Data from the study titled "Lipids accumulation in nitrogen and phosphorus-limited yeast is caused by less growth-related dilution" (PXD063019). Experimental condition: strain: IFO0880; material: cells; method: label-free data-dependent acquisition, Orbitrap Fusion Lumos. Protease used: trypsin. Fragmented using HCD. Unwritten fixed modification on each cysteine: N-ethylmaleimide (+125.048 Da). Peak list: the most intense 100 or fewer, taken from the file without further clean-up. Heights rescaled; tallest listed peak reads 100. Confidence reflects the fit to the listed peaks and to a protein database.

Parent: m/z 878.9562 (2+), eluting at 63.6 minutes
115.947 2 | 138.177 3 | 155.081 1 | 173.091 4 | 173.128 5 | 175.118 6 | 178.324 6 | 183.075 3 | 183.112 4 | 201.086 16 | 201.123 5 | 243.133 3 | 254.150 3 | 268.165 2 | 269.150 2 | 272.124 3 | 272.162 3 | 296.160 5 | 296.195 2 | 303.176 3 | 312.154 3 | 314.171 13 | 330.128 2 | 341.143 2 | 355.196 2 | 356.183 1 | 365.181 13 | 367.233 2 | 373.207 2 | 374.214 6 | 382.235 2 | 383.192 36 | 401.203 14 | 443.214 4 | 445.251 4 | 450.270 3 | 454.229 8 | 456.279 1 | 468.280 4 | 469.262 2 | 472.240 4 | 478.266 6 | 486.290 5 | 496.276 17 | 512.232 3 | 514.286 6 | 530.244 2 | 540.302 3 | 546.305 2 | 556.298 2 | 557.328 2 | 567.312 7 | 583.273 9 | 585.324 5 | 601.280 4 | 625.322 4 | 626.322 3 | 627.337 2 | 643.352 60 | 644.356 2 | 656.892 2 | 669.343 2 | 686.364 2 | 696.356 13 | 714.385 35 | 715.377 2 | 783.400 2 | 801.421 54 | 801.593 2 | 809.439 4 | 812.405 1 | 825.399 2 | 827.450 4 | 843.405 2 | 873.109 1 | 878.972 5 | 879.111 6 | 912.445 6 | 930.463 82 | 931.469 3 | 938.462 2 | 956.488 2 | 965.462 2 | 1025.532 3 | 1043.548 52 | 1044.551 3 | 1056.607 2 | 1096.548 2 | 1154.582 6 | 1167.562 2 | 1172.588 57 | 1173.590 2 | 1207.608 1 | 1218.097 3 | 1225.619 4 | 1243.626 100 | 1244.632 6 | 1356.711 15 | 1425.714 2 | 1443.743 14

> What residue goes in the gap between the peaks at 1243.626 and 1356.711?
Subtraction gives 113.085, which matches the residue mass of leucine or isoleucine (L/I) (113.084).

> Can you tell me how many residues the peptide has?
17 amino acid residues.

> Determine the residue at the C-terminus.
R (arginine).

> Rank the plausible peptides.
{"EALSIAEIESAPTAAQR": "confident"}

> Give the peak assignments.
175.118 (y1+), 303.176 (y2+), 374.214 (y3+), 445.251 (y4+), 643.352 (y6+), 714.385 (y7+), 801.421 (y8+), 930.463 (y9+), 1043.548 (y10+), 1172.588 (y11+), 1243.626 (y12+), 1356.711 (y13+), 1443.743 (y14+), 201.086 (b2+), 314.171 (b3+), 401.203 (b4+), 514.286 (b5+), 585.324 (b6+), 827.450 (b8+), 956.488 (b9+), 912.445 (y9-H2O+), 1154.582 (y11-H2O+), 1225.619 (y12-H2O+), 183.075 (b2-H2O+), 296.160 (b3-H2O+), 383.192 (b4-H2O+), 496.276 (b5-H2O+), 567.312 (b6-H2O+), 696.356 (b7-H2O+), 809.439 (b8-H2O+), 1096.548 (b11-H2O+), 173.091 (a2+), 373.207 (a4+), 486.290 (a5+), 557.328 (a6+), 173.128 (internal-LS-CO), 183.112 (internal-LS-H2O), 201.123 (internal-LS), 243.133 (internal-EI), 254.150 (internal-ALS-H2O), 272.162 (internal-ALS), 443.214 (internal-AEIE), 644.356 (y6+ isotope), 931.469 (y9+ isotope), 1044.551 (y10+ isotope), 1173.590 (y11+ isotope), 1244.632 (y12+ isotope)